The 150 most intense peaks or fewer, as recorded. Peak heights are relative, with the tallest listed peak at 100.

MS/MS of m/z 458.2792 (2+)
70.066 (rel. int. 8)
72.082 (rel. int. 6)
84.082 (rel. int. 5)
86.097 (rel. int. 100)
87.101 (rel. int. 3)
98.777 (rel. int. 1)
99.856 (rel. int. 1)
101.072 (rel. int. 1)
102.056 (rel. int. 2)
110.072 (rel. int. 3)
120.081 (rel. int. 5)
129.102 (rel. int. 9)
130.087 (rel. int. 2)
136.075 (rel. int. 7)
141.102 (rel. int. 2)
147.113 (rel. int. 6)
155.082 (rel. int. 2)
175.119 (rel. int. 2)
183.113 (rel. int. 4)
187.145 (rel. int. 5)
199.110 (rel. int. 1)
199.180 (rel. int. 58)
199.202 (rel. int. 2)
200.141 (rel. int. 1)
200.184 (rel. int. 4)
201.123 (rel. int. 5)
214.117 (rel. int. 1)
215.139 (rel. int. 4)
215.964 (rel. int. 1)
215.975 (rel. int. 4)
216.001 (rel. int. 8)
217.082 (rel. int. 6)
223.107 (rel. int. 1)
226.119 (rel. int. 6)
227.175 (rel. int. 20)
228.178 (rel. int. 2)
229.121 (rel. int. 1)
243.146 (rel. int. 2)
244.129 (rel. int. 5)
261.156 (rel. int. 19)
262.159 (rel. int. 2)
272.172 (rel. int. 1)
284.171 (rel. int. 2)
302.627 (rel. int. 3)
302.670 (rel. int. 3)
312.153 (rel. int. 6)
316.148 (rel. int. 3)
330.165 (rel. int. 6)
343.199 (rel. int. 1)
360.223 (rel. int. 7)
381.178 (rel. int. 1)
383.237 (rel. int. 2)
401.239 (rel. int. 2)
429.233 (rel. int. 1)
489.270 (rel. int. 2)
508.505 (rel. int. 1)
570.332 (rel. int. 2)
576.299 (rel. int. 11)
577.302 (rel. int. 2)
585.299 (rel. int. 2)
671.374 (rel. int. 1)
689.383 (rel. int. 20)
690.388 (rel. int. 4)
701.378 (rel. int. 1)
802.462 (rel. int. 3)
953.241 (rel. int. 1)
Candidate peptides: {"LLLSEVNK": "firm"}
Modified residues: none; Formula: C41H74N10O13; Monoisotopic mass: 914.5437 Da; Bonds covered: 7 of 7; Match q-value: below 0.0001; Protein match: Cytochrome b c1 complex subunit 2 (EmuJ_000091700, A0A087VYA3); Protein positions: 443-450; Neutral mass: 914.544 Da; Order not shown by the fragments: none
Fragment matches: 147.113 y1 | 261.156 y2 | 360.223 y3 | 489.270 y4 | 576.299 y5 | 689.383 y6 | 802.462 y7 | 227.175 b2 | 129.102 y1-H2O | 130.087 y1-NH3 | 243.146 y2-H2O | 244.129 y2-NH3 | 343.199 y3-NH3 | 671.374 y6-H2O | 199.180 a2 | 183.113 internal LS-H2O | 201.123 internal LS | 214.117 internal VN | 217.082 internal SE | 229.121 internal EV | 312.153 internal LSE-H2O | 316.148 internal SEV | 330.165 internal LSE | 429.233 internal LSEV | 72.082 Imm-V | 84.082 Imm-K-NH3 | 86.097 Imm-L/I | 102.056 Imm-E | 87.101 Imm-L/I iso1 | 200.184 a2 iso1 | 228.178 b2 iso1 | 262.159 y2 iso1 | 577.302 y5 iso1 | 690.388 y6 iso1

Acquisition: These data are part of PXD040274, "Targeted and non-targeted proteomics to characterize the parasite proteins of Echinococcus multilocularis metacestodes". The sample material stems from Echinococcus multilocularis. Proteins were proteolysed with trypsin. Fragmentation = HCD.